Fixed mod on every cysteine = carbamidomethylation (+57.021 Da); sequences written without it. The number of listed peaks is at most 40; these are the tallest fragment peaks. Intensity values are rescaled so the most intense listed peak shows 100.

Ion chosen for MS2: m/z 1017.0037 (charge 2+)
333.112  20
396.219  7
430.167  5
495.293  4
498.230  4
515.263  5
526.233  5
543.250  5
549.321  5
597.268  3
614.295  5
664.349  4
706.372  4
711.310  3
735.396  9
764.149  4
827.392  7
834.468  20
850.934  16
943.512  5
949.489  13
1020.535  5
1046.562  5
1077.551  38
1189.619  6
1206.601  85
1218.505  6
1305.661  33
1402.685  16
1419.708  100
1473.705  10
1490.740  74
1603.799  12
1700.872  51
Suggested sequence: W(diox)NPLANVEGADVWNFLR
How sure: 0.90
Close rivals: none in contention
Mods: dioxidation on W1
Observed mass: 2031.993 Da
Stretches of unproven order: W1-N2, N14-R17
Interpreted peaks:
  430.167 b3
  495.293 int(PLANV)
  515.263 a4
  526.233 b4-NH3
  543.250 b4
  549.321 y4
  597.268 b5-NH3
  614.295 b5
  711.310 b6-NH3
  735.396 y5
  827.392 b7
  834.468 y6
  850.934 y15^2+
  949.489 y7
  1020.535 y8
  1077.551 y9
  1206.601 y10
  1305.661 y11
  1402.685 y12-NH3
  1419.708 y12
  1473.705 y13-NH3
  1490.740 y13
  1603.799 y14
  1700.872 y15

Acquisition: Organism of origin: Arabidopsis thaliana. Sample details: material: rosette leaf, StrepTactin affinity eluate. The protein sample was treated with trypsin for digestion. The spectra were recorded on Q Exactive.